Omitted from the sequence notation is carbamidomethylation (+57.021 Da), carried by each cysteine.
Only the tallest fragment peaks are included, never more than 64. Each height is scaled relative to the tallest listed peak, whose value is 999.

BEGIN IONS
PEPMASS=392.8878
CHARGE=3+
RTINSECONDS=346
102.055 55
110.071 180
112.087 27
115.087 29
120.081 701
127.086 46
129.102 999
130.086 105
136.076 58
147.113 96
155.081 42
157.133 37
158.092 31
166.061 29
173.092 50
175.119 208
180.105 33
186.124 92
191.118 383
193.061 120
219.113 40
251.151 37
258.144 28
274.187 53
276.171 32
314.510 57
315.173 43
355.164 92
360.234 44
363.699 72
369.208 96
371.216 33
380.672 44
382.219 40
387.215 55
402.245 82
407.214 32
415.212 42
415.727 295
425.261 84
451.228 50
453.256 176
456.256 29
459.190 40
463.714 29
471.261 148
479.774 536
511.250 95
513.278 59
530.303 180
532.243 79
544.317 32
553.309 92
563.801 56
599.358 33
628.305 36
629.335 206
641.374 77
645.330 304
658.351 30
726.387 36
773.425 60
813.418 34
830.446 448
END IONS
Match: AFKGKDQQVR
Match confidence: firm, 99%
Modifications: none
Monoisotopic mass: 1175.6411 Da
Precursor error: +0.4 ppm
Backbone bonds with an ion: 9 of 9
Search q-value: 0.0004
Protein: Branched-chain-amino-acid aminotransferase, mitochondrial (BCAT2, O15382)
Residues: 107-116
Order not fixed by the main ion series: none
Annotation:
imm(R-17) 112.087
imm(F) 120.081
y1-17 158.092
y1 175.119
KG internal 186.124
a2 191.118
b2 219.113
y2 274.187
FK internal 276.171
b6-18^2+ 315.173
y9^3+ 369.208
y6^2+ 387.215
y3 402.245
y7-17^2+ 407.214
y7^2+ 415.727
y8-17^2+ 471.261
y8^2+ 479.774
y4-17 513.278
y4 530.303
y9^2+ 553.309
y5-17 628.305
b6-18 629.335
y5 645.330
y6 773.425
y7-17 813.418
y7 830.446

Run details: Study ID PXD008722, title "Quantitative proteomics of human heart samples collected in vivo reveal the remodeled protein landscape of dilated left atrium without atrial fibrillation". The sample derives from Homo sapiens. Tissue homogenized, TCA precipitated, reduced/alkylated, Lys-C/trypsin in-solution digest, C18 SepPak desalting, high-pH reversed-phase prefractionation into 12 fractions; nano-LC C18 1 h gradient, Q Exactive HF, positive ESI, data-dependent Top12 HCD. Sample details: material: right atrium biopsy; clinical group: mitral valve regurgitation; fraction: 9. Proteins were subjected to digestion with trypsin. Spectra were acquired by HCD fragmentation.